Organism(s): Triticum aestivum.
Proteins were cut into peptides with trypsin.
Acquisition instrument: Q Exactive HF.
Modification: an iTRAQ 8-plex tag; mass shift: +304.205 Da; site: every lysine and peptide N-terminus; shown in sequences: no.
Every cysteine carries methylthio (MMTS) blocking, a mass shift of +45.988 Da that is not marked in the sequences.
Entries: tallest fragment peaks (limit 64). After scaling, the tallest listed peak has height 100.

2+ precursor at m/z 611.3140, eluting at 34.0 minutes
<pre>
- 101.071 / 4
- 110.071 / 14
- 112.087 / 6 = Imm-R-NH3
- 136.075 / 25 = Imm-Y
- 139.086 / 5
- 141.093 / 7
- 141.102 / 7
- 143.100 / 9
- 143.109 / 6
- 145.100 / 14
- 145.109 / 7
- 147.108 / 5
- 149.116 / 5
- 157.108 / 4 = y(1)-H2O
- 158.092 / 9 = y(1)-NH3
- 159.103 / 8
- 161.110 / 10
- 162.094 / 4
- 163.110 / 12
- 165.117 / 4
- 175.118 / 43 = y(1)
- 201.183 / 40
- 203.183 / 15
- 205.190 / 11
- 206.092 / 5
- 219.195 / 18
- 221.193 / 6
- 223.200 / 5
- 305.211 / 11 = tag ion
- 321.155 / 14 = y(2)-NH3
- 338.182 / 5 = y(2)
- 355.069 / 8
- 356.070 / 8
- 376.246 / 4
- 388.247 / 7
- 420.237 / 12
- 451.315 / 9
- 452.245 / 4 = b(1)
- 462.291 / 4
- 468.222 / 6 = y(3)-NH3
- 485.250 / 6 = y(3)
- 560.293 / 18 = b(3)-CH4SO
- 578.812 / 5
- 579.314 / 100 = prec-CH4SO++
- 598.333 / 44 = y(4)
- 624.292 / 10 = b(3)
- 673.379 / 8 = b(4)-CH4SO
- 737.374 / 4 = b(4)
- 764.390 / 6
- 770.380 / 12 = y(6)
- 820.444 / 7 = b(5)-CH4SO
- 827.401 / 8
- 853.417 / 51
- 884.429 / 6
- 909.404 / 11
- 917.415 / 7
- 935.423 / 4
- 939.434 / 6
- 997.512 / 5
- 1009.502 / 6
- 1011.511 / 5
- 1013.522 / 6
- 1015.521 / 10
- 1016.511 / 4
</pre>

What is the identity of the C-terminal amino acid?
Arginine, i.e. R.

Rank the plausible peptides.
M(ox)GDLFYR
Posterior probability: 99%